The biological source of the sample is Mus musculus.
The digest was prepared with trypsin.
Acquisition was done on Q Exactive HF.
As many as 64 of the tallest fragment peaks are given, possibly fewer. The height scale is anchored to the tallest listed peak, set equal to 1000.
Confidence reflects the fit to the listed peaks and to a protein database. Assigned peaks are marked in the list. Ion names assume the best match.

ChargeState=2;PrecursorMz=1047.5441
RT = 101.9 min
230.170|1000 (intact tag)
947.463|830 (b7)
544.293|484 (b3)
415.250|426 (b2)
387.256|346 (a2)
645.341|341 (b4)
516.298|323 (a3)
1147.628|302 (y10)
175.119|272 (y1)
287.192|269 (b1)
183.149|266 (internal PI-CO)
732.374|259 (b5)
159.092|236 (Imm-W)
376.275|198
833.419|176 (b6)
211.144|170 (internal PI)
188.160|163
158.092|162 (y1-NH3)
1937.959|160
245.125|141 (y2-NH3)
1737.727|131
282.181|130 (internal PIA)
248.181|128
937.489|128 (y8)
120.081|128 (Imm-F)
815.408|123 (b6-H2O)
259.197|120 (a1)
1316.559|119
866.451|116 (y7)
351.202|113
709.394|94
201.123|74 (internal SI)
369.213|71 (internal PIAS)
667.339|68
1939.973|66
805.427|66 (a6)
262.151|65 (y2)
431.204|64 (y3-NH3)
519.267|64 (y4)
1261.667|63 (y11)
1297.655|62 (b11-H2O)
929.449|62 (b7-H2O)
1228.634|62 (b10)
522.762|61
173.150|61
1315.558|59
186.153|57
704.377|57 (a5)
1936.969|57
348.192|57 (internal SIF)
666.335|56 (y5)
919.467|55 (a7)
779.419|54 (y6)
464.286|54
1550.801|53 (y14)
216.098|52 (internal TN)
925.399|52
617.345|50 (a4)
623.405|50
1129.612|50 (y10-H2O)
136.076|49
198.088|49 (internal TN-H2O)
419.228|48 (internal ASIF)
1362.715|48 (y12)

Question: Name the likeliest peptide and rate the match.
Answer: [TMT6plex]-GQETSTNPIASIFAWSR
P(correct): 99%

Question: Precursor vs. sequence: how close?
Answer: The m/z should be 1047.5445 in theory, so the error is -0.4 ppm.

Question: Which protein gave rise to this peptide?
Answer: Isocitrate dehydrogenase [NADP] cytoplasmic (Idh1, O88844), residues 322 to 338.

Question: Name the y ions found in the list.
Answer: y1, y2, y4, y5, y6, y7, y8, y10, y11, y12 and y14.

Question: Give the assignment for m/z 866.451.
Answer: The peak at m/z 866.451 is y7: the last 7 residues (SIFAWSR), charge 1+.